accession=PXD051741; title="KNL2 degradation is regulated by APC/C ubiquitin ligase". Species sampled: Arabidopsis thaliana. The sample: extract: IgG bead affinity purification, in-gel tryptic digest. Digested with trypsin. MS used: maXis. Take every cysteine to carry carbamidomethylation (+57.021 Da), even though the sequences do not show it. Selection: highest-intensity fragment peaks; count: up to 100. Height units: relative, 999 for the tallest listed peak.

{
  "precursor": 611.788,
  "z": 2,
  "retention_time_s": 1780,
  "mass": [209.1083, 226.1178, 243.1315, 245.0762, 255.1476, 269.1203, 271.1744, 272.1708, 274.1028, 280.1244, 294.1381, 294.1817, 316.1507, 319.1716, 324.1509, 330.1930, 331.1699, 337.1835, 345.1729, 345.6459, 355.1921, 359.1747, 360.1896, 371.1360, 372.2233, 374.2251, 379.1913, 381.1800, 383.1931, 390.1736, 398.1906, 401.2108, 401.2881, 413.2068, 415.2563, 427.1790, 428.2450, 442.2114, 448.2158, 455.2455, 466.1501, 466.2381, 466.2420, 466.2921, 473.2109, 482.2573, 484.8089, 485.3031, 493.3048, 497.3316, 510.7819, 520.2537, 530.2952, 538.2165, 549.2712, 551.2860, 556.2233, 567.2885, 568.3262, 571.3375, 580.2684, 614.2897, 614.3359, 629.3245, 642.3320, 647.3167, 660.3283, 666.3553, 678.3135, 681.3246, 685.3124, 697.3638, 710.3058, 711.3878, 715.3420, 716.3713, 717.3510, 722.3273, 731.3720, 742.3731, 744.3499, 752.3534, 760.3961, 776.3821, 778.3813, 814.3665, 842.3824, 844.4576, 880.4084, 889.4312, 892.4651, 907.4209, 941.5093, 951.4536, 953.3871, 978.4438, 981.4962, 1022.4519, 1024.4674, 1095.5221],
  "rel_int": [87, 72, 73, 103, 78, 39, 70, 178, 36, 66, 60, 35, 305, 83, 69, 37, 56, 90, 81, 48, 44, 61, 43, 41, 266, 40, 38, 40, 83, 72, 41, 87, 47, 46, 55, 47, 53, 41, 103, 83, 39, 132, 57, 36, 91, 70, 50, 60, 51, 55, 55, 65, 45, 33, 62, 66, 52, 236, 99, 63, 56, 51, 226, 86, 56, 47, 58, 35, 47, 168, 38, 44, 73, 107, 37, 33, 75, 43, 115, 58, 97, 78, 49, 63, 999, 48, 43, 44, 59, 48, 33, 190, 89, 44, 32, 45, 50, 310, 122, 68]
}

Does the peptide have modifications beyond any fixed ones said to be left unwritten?
No modifications to list.

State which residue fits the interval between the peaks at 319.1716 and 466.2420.
Here the gap is 147.0704, a match for phenylalanine (F) with its residue mass of 147.0684.

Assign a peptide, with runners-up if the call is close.
SLDEPNTFGSR (0.99)

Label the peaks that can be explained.
b3 = 316.1507; y3 = 319.1716; y7-NH3++ = 381.1800; b4-H2O = 427.1790; y4 = 466.2420; y5-H2O = 549.2712; y5 = 567.2885; y6 = 681.3246; y7 = 778.3813; y8 = 907.4209; y9 = 1022.4519